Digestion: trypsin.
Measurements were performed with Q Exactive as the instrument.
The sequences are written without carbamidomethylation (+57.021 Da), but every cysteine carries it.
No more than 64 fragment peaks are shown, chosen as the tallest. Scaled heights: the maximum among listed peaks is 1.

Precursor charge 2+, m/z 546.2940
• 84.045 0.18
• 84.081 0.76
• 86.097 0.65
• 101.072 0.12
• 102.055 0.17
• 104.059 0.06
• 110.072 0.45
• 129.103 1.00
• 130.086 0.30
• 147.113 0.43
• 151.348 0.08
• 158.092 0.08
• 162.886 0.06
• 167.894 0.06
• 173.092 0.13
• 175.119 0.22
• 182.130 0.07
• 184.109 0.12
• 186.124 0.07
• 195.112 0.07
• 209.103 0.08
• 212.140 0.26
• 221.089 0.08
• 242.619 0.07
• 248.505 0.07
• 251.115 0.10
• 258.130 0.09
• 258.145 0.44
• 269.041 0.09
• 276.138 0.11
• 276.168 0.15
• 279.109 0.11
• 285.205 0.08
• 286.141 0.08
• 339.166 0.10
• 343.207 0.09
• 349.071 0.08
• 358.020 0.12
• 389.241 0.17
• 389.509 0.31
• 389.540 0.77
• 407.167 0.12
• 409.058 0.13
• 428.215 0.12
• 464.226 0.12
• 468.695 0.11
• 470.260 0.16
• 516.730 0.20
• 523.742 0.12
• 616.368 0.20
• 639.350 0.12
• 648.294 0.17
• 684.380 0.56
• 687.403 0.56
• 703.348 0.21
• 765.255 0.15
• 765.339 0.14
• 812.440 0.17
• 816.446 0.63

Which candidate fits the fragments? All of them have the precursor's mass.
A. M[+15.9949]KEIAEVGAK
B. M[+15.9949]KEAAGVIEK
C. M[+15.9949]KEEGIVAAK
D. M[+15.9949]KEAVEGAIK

Choose B, M[+15.9949]KEAAGVIEK. The number of matched b and y ions is 4 for A, 7 for B, 4 for C and 5 for D.

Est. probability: 98%
Assignments: 147.113: y1, 389.241: y3, 616.368: y6, 687.403: y7, 816.446: y8, 276.138: b2, 703.348: b7, 129.103: y1-H2O, 130.086: y1-NH3, 258.145: y2-H2O, 212.140: b2-CH4SO, 258.130: b2-H2O, 639.350: b7-CH4SO, 84.045: immonium E-H2O, 84.081: immonium K-NH3, 86.097: immonium L/I, 102.055: immonium E